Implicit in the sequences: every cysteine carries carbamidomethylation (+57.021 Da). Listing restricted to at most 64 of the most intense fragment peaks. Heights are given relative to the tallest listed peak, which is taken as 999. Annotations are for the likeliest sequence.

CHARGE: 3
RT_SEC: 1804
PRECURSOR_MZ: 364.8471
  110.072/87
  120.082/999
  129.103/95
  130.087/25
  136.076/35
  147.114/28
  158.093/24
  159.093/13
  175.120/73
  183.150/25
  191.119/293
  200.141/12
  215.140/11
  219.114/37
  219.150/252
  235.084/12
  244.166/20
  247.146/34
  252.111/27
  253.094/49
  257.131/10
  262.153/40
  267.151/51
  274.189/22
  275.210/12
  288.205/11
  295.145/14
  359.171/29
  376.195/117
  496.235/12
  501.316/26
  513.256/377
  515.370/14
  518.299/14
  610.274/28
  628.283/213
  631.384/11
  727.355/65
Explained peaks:
m/z 175.12: y1+ +R
m/z 262.15: y2+ +S
m/z 376.20: y3+ +N
m/z 513.26: y4+ +H
m/z 257.13: y4++
m/z 628.28: y5+ +D
m/z 727.36: y6+ +V
m/z 219.11: b2+ +AF
m/z 359.17: b6++
m/z 158.09: y1-NH3+
m/z 610.27: y5-H2O+
m/z 191.12: a2+
m/z 219.15: internal-FV-CO
m/z 247.15: internal-FV
m/z 252.11: internal-HN
m/z 253.09: internal-DH
m/z 267.15: internal-FF-CO
m/z 295.15: internal-FF
m/z 110.07: imm H
m/z 120.08: imm F
Proposed sequence: AFFVDHNSR, 99%
Modifications: none | Calculated monoisotopic mass: 1091.5148 Da | Precursor error: +4.2 ppm | Matched intensity: 88% | Backbone bonds with an ion: 7 of 8 | Residues whose order the peaks leave open: A1-F2

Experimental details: The material is from Homo sapiens. Digestion: trypsin. Fragmentation was done with HCD.